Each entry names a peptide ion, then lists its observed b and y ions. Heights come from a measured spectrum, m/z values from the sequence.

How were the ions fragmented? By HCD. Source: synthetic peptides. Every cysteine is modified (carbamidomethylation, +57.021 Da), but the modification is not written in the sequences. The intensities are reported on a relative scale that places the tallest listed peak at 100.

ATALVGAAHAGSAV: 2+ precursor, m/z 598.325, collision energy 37
'740.369','100' y9
'244.129','78' b3
'541.273','70' y6
'357.213','67' b4
'173.092','63' b2
'839.437','54' y10
'612.310','25' y7
'118.086','14' y1
'683.347','13' y8
'189.123','12' y2
'952.521','12' y11
'404.214','9' y5
'1023.558','8' y12
'456.282','5' b5
'420.222','2' y10^2
'276.155','2' y3
'792.436','2' b9
'1007.527','1' b12
'863.473','1' b10
'513.303','1' b6
'920.495','1' b11
'655.377','1' b8
'333.177','1' y4

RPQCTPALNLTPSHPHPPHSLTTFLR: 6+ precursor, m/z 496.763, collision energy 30
'584.827','100' y10^2
'575.306','71' y15^3
'254.161','58' b2
'382.220','39' b3
'701.883','33' y12^2
'576.303','27' b10^2
'837.483','27' y7
'862.455','26' y15^2
'637.367','26' y5
'1168.647','24' y10
'542.250','21' b4
'811.388','21' b7
'643.298','20' b5
'536.319','20' y4
'322.153','20' b5^2
'487.775','15' y8^2
'175.119','15' y1
'608.988','14' y16^3
'513.944','12' y13^3
'750.451','12' y6
'653.357','11' y11^2
'813.929','10' y14^2
'519.761','10' b9^2
'1038.515','10' b9
'1071.595','10' y9
'435.271','9' y3
'924.472','7' b8
'912.979','7' y16^2
'271.629','7' b4^2
'462.740','7' b8^2
'974.542','6' y8
'288.203','6' y2
'406.198','5' b7^2
'770.413','4' y13^2
'191.614','4' b3^2
'542.955','3' y14^3
'969.521','2' y17^2
'370.679','2' b6^2

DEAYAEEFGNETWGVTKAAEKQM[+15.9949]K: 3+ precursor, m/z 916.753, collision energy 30
'316.114','100' b3
'245.077','93' b2
'1135.542','47' y20^2
'897.446','41' y16^2
'970.980','39' y17^2
'1100.023','29' y19^2
'1035.502','28' y18^2
'479.177','18' b4
'1050.561','11' y9
'1217.073','11' y21^2
'294.148','9' y2
'550.214','9' b5
'821.419','9' y7
'747.393','9' y13^2
'550.302','8' y4
'750.381','7' y6
'1206.651','7' y11
'868.935','7' y15^2
'147.113','6' y1
'949.514','6' y8
'1252.592','5' y22^2
'811.914','5' y14^2
'422.207','5' y3
'603.829','5' y11^2
'679.344','4' y5
'1392.730','4' y12
'696.869','3' y12^2

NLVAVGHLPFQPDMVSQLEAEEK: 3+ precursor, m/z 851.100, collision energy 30
'1375.641','100' y12
'933.452','93' y8
'804.473','74' b8
'1176.652','73' b11
'228.134','71' b2
'327.203','67' b3
'688.324','55' y12^2
'1032.521','38' y9
'1048.594','30' b10
'1163.561','27' y10
'476.235','24' y4
'1162.583','23' y21^2
'276.155','23' y2
'1113.049','22' y20^2
'718.362','21' y6
'605.278','21' y5
'147.113','17' y1
'691.389','15' b7
'846.420','15' y7
'588.830','15' b11^2
'398.240','14' b4

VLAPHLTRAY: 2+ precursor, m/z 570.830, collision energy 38
'380.709','100' y6^2
'623.351','87' y5
'857.463','82' y7
'213.160','61' b2
'760.410','58' y6
'429.235','57' y7^2
'928.500','38' y8
'510.267','38' y4
'182.081','23' y1
'464.754','7' y8^2
'1041.584','6' y9
'409.219','5' y3
'284.197','5' b3
'253.118','2' y2

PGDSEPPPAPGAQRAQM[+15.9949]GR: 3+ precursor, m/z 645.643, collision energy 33
'725.373','100' y14^2
'676.846','21' y13^2
'270.108','19' b3
'486.183','17' b5
'628.320','10' y12^2
'919.434','8' y18^2
'357.140','8' b4
'833.410','5' y16^2
'789.894','4' y15^2
'155.081','4' b2
'890.923','3' y17^2
'583.236','3' b6
'544.275','3' y10^2
'175.119','2' y1
'579.793','1' y11^2

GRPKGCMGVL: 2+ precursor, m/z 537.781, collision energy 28
'472.234','100' b9^2
'214.130','27' b2
'422.699','26' b8^2
'844.392','23' b8
'943.460','19' b9
'132.102','15' y1
'787.370','14' b7
'861.432','12' y8
'439.278','11' b4
'231.170','10' y2
'394.189','8' b7^2
'656.330','7' b6
'496.299','6' b5

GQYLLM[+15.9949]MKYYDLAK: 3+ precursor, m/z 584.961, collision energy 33
'186.087','100' b2
'646.325','63' y10^2
'784.399','49' y12^2
'147.113','44' y1
'589.783','39' y9^2
'772.388','37' y6
'702.867','37' y11^2
'218.150','33' y2
'331.234','32' y3
'900.483','24' y7
'609.324','21' y5
'1031.523','17' y8
'349.151','14' b3
'1178.558','13' y9
'446.261','13' y4
'1291.642','9' y10
'450.745','6' y7^2
'516.265','3' y8^2
'462.235','1' b4

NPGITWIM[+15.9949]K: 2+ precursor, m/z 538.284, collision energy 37
'294.148','100' y2
'212.103','60' b2
'407.232','52' y3
'694.359','47' y5
'147.113','36' y1
'864.465','30' y7
'593.312','28' y4
'481.262','22' y8^2
'269.124','20' b3
'807.443','12' y6
'961.518','2' y8
'382.208','1' b4

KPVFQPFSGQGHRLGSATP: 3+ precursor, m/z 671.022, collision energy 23
'948.497','100' b18^2
'116.071','70' y1
'897.974','26' b17^2
'941.982','18' y18^2
'217.118','13' y2
'893.455','7' y17^2
'600.350','6' b5
'733.886','5' b13^2
'706.357','5' y14^2
'790.428','4' b14^2
'843.921','4' y16^2
'862.455','4' b16^2
'655.836','3' b12^2
'325.223','3' b3
'226.155','2' b2
'931.504','2' b8
'818.939','2' b15^2
'558.795','2' b10^2
'701.394','2' y7
'1080.554','2' y11
'587.306','2' b11^2
'1116.584','2' b10
'584.297','2' y12^2